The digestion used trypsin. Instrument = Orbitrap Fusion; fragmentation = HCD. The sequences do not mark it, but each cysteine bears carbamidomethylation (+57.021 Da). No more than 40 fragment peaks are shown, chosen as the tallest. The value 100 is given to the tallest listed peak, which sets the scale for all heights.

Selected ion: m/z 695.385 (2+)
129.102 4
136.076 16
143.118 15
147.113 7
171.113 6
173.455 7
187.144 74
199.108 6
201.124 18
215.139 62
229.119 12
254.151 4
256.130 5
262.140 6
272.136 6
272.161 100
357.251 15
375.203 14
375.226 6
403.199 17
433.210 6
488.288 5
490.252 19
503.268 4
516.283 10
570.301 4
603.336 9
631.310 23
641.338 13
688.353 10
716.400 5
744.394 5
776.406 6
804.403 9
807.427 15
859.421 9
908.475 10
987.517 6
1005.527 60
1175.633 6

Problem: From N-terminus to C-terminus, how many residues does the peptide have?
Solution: Residue count: 13.

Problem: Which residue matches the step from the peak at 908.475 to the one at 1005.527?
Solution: The match is proline (P): gap 97.052, residue mass 97.053.

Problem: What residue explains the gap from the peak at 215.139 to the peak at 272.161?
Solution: The spacing comes out at 57.022. That corresponds to glycine (G), residue mass 57.021.

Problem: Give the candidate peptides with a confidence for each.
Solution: TLGIPTGFIDLDK, probability 99%

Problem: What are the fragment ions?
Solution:
* 129.102 = y1-H2O
* 143.118 = internal-LG-CO
* 147.113 = y1
* 171.113 = internal-LG
* 187.144 = a2
* 199.108 = internal-PT
* 201.124 = internal-ID-CO
* 215.139 = b2
* 229.119 = internal-ID
* 254.151 = b3-H2O
* 256.130 = internal-PTG
* 262.140 = y2
* 272.161 = b3
* 375.226 = y3
* 403.199 = internal-PTGF
* 433.210 = internal-GFID
* 490.252 = y4
* 503.268 = y9++
* 516.283 = internal-PTGFI
* 603.336 = y5
* 631.310 = internal-PTGFID
* 807.427 = y7
* 908.475 = y8
* 987.517 = y9-H2O
* 1005.527 = y9
* 1175.633 = y11

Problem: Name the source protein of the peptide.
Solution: Replicative DNA helicase (dnaB, D5RCV0), residues 182 to 194.